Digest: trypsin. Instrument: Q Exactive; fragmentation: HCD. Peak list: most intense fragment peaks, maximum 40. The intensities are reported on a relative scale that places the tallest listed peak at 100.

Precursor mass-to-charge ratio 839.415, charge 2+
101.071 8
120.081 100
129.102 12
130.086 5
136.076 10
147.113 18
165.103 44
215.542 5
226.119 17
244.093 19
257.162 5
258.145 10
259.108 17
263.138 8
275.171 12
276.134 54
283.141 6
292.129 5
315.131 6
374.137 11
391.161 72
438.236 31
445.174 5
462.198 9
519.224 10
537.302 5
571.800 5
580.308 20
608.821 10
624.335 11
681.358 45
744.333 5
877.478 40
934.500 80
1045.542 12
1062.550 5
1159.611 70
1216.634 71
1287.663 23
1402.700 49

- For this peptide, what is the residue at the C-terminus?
  Residue: lysine (K).

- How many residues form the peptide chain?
  16 amino acid residues.

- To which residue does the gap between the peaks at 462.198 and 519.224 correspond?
  Gap: 57.026 | Match: glycine (G) | Residue mass: 57.021

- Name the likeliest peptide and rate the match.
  {"FQDAGPQGPVGSVYQK": "99%"}

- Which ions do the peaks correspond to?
  imm(F) (120.081) | y9 (934.500) | b3 (391.161) | y12 (1216.634) | y11 (1159.611) | b2 (276.134) | y14 (1402.700) | y6 (681.358) | y8 (877.478) | y3 (438.236) | y13 (1287.663) | y11^2+ (580.308) | int(QD) (244.093) | y1 (147.113) | b2-NH3 (259.108) | int(PQ) (226.119) | y2 (275.171) | y10-NH3 (1045.542) | y1-H2O (129.102) | b3-NH3 (374.137) | y5 (624.335) | b5 (519.224) | y2-NH3 (258.145) | y12^2+ (608.821) | imm(Y) (136.076) | b4 (462.198) | imm(Q) (101.071) | int(VY) (263.138) | int(GPQ) (283.141) | int(QDA) (315.131) | y4 (537.302) | b7 (744.333) | b4-NH3 (445.174) | int(YQ) (292.129) | y2-H2O (257.162) | y11-NH3^2+ (571.800) | y1-NH3 (130.086) | y10 (1062.550)

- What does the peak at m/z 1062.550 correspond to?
  The signal at m/z 1062.550 corresponds to y10, namely the last 10 residues (QGPVGSVYQK), charge 1+.

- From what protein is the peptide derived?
  Drebrin like (DBNL, A0A8V0Z2V6, Gallus gallus), residues 149 to 164.

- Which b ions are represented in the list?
  b2, b3, b4, b5 and b7.

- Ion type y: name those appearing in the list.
  y1, y2, y3, y4, y5, y6, y8, y9, y10, y11, y12, y13 and y14.